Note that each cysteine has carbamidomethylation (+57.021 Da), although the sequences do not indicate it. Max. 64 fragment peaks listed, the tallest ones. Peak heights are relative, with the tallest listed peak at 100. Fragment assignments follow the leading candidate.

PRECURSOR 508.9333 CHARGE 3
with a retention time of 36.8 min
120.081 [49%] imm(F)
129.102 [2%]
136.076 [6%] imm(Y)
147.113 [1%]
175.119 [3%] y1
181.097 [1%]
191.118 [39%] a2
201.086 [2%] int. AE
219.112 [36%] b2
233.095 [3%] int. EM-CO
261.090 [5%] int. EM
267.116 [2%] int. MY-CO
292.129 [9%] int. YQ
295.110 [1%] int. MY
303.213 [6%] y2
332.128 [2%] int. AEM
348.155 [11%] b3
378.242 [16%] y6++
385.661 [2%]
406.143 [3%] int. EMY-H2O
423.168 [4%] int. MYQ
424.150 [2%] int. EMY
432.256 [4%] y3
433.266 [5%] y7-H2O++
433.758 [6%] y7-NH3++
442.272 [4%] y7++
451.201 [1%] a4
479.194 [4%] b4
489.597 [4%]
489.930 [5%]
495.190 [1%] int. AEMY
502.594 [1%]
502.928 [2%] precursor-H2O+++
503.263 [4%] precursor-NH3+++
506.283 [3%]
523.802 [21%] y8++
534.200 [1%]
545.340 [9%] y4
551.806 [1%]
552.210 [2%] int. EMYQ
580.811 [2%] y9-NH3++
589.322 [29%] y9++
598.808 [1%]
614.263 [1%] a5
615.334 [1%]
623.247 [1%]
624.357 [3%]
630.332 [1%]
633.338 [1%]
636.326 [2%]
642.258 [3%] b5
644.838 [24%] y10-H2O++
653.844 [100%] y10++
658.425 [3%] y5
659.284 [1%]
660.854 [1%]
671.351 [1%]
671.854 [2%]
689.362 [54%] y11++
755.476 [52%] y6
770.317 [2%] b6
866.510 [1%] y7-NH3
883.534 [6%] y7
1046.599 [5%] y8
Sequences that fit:
- FAEMYQPLLEKR (0.99)
PTMs: none
Formula: C70H109N17O19S
Error: -1.7 ppm
Share of listed intensity explained: 93%
Backbone bonds with an ion: 11 of 11

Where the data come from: Sample details: run type: standard. Fragmented by HCD. No biological sample was used; the peptides were synthesised.